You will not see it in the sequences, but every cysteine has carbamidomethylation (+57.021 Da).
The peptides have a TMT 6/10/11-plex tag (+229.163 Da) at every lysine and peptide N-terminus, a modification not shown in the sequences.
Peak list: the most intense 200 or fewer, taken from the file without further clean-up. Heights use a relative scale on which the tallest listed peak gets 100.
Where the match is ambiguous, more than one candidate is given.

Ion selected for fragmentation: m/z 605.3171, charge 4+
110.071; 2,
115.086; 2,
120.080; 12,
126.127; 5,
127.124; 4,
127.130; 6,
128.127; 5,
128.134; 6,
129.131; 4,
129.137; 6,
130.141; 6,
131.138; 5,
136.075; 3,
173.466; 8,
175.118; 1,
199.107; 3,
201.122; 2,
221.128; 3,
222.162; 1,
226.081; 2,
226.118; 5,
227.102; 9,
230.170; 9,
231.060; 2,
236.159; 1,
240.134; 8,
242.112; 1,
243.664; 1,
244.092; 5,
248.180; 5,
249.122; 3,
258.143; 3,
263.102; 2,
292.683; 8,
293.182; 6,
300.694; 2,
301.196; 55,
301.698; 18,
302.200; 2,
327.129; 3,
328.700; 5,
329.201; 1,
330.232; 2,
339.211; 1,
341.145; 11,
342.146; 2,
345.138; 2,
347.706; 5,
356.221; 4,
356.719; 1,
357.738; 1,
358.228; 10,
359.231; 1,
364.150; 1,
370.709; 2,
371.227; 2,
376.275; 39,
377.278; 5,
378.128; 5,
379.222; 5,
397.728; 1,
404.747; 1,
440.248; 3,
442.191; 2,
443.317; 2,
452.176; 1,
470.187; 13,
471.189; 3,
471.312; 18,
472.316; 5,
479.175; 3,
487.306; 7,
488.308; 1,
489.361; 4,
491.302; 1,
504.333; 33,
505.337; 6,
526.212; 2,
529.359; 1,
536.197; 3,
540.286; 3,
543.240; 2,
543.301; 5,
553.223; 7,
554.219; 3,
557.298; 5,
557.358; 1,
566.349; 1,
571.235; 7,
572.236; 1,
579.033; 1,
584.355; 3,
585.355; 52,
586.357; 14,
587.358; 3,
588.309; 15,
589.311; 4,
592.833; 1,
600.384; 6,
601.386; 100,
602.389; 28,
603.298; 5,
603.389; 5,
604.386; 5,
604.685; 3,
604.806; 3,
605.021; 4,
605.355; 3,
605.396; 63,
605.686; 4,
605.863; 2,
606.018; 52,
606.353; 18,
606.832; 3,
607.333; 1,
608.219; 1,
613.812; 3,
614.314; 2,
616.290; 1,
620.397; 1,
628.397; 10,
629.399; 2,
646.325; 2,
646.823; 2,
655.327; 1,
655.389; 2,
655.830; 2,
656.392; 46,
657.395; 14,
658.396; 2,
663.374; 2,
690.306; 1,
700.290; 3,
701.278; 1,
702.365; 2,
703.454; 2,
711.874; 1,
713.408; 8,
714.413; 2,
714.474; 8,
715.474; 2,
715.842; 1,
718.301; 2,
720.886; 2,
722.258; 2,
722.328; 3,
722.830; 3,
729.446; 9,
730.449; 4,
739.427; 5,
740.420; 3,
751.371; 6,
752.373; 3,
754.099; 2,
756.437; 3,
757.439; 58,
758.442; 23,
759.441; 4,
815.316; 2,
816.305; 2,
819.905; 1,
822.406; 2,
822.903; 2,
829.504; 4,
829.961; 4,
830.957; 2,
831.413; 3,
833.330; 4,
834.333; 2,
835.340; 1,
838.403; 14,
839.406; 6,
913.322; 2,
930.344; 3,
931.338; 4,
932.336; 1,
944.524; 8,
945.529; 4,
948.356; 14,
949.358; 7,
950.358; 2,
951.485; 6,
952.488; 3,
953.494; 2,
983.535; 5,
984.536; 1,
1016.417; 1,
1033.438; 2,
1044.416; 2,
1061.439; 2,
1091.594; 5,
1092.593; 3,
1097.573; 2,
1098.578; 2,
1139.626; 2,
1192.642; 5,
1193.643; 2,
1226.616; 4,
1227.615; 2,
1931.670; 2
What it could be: {"GAINATPENETFDDLPQK": "99%"}
PTMs: only the fixed ones
Theoretical neutral mass: 2417.2480 Da
Error: -3.6 ppm
Matched intensity: 65%
Backbone bonds with an ion: 15 of 17
Annotated peaks:
mz,ion
376.275,y1
504.333,y2
601.386,y3
301.196,y3++
714.474,y4
357.738,y4++
829.504,y5
944.524,y6
1091.594,y7
1192.642,y8
831.413,y12++
358.228,b2
471.312,b3
585.355,b4
656.392,b5
757.439,b6
983.535,b8
1097.573,b9
1226.616,b10
487.306,y2-NH3
584.355,y3-NH3
292.683,y3-NH3++
588.309,y8-NH3++
822.406,y12-H2O++
739.427,b6-H2O
740.420,b6-NH3
330.232,a2
443.317,a3
557.358,a4
628.397,a5
729.446,a6
199.107,internal TP
221.128,internal TF-CO
226.081,internal EN-H2O
226.118,internal PQ
227.102,internal PE
231.060,internal DD
244.092,internal EN
249.122,internal TF
263.102,internal FD
327.129,internal NET-H2O
341.145,internal PEN
345.138,internal NET
364.150,internal TFD
378.128,internal FDD
442.191,internal TPEN
470.187,internal PENE
479.175,internal TFDD
571.235,internal PENET
718.301,internal PENETF
120.080,immonium F
230.170,intact tag
126.127,reporter
127.124,reporter
127.130,reporter
128.127,reporter
128.134,reporter
129.131,reporter
129.137,reporter
130.141,reporter
131.138,reporter
293.182,y3-NH3++ isotope
301.698,y3++ isotope
302.200,y3++ 2nd isotope
342.146,internal PEN isotope
359.231,b2 isotope
377.278,y1 isotope
471.189,internal PENE isotope
472.316,b3 isotope
488.308,y2-NH3 isotope
505.337,y2 isotope
572.236,internal PENET isotope
586.357,b4 isotope
587.358,b4 2nd isotope
602.389,y3 isotope
603.389,y3 2nd isotope
629.399,a5 isotope
657.395,b5 isotope
658.396,b5 2nd isotope
715.474,y4 isotope
730.449,a6 isotope
758.442,b6 isotope
759.441,b6 2nd isotope
822.903,y12-H2O++ isotope
945.529,y6 isotope
984.536,b8 isotope
1092.593,y7 isotope
1098.578,b9 isotope
1193.643,y8 isotope
1227.615,b10 isotope

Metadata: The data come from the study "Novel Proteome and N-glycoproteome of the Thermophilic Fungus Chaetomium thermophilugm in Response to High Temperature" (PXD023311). The sample derives from Thermochaetoides thermophila. The sample: strain: CGMCC 3.17990; material: mycelium; medium: CCM medium; time: 3 days growth; temperature: 30, 50 and 55 °C mixed in one TMT set; fraction: 6. The digesting enzyme was trypsin. How were the spectra acquired? On Q Exactive Plus, using HCD.